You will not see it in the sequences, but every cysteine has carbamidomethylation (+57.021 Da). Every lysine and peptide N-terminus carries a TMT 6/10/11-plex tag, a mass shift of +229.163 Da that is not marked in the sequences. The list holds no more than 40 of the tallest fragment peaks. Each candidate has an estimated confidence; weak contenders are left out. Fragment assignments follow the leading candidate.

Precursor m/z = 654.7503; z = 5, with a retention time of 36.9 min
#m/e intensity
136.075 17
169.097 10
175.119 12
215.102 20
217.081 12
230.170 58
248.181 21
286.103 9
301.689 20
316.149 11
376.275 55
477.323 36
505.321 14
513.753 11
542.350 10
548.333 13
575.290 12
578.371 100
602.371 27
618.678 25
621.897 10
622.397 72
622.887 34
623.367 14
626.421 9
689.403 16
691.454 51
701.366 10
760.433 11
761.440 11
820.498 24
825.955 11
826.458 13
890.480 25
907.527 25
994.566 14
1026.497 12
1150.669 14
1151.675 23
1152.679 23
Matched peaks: 230.17 -> whole tag; 376.28 -> y1; 602.37 -> y3; 890.48 -> b11++; 301.69 -> y3++; 689.40 -> y4; 505.32 -> y2; 548.33 -> b5++; 826.46 -> b10++ 13C; 761.44 -> b9++; 825.96 -> b10++; 760.43 -> y5
Match: HIKEEPLSEEEPCTSTAIASPEK
Confidence in the match: high, 90%
Lower-ranked matches: none close
Modifications: only the fixed ones; Molecular formula: C133[13C]12H236N31[15N]3O48S; Precursor error: +1.4 ppm; Backbone bonds with an ion: 9 of 22; Taxon: Homo sapiens

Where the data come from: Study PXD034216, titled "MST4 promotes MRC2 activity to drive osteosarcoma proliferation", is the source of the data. Sample species: Homo sapiens. Conditions of this sample: strain: SaOS-2; material: osteosarcoma cells; tmt mix: MST4 overexpression and empty vector control, three replicates each. Proteins were subjected to digestion with trypsin. Fragmentation by HCD; spectra measured on Orbitrap Fusion.